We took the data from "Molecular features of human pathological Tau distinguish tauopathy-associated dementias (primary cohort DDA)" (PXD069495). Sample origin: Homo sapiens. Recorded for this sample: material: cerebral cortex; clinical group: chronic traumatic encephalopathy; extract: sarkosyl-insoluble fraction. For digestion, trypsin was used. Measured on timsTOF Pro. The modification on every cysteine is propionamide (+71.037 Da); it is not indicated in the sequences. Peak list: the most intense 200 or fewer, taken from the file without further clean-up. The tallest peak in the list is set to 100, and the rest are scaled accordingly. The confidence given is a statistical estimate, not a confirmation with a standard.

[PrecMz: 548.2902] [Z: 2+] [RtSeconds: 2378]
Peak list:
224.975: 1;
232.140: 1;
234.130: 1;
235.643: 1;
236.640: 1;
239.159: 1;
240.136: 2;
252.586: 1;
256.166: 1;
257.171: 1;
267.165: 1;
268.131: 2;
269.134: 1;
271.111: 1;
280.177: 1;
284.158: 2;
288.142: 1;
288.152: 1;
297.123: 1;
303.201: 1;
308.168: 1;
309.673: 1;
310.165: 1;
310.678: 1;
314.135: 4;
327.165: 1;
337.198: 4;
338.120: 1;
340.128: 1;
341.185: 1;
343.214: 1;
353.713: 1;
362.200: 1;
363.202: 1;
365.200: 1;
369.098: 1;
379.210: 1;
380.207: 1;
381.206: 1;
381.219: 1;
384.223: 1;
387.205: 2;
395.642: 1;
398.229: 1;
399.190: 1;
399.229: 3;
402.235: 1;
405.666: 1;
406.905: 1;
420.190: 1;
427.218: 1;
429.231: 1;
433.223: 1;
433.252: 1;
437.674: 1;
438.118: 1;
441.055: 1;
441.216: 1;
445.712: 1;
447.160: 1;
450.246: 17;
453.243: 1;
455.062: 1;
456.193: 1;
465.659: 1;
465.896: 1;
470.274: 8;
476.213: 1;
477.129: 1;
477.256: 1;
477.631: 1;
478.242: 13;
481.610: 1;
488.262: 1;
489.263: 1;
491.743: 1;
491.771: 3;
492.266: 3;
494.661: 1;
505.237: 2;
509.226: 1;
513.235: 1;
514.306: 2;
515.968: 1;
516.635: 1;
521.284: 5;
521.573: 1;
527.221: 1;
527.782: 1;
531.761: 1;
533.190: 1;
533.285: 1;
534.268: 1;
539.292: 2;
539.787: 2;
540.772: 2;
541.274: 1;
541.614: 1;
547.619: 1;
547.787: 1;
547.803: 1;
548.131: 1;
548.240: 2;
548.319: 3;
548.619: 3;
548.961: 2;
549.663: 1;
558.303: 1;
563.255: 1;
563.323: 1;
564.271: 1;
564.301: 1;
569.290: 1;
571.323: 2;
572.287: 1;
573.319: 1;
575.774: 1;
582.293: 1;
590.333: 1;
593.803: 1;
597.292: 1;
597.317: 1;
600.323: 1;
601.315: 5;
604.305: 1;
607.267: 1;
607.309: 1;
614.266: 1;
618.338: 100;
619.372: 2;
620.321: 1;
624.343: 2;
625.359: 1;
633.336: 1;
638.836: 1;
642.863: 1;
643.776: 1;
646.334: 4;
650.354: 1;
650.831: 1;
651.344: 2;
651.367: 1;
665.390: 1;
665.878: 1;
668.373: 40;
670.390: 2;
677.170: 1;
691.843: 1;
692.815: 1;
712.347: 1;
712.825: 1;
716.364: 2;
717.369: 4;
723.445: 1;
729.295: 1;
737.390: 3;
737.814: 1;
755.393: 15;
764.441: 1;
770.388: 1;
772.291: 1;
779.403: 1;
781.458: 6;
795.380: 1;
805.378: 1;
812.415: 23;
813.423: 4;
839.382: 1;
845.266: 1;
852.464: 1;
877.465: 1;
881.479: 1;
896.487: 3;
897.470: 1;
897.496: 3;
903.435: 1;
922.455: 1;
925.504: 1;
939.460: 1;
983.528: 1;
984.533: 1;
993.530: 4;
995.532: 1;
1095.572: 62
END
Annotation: 232.140: y2; 240.136: int PAA; 256.166: a3; 284.158: b3; 288.152: b6 2+; 309.673: y6 2+; 341.185: b4; 379.210: y3; 387.205: int PAAF; 433.223: y4-NH3; 450.246: y4; 478.242: b5; 491.771: y10 2+; 521.284: y5; 539.292: p-H2O 2+; 601.315: y6-NH3; 618.338: y6; 646.334: b7; 717.369: b8; 755.393: y7; 795.380: y8-NH3; 812.415: y8; 813.423: y8 M+1; 903.435: b10-H2O; 925.504: y9; 1095.572: p
Candidate: (ac)-AGLGHPAAFGR
Match probability: 0.99
Lower-ranked matches: none close
Modified residues: acetylation on the N-terminus; Explained intensity: 54%; Taxon: Homo sapiens; Order taken from the database: G10-R11